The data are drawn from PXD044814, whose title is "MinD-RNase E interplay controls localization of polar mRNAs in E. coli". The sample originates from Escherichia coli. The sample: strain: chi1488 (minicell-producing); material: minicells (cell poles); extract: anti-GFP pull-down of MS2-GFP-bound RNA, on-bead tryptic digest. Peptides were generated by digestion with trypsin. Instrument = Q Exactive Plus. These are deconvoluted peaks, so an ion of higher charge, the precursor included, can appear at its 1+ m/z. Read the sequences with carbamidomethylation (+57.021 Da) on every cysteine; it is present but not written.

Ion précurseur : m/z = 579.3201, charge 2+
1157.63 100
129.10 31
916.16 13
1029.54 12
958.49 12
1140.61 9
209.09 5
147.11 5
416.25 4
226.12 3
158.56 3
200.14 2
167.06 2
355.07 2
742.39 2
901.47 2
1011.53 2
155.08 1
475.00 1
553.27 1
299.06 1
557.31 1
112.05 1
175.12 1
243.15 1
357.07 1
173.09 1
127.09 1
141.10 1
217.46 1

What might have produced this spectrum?
1. KAGPTWTPTAK (prob. 99%)

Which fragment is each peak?
129.10 y1-H2O+
147.11 y1+
200.14 b2+
416.25 y4+
742.39 b7+
901.47 y8+
958.49 y9+
1011.53 b10+
1029.54 y10+
1157.63 precursor+

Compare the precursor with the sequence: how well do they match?
The theoretical value, m/z 579.3193, yields a relative error of +1.4 ppm.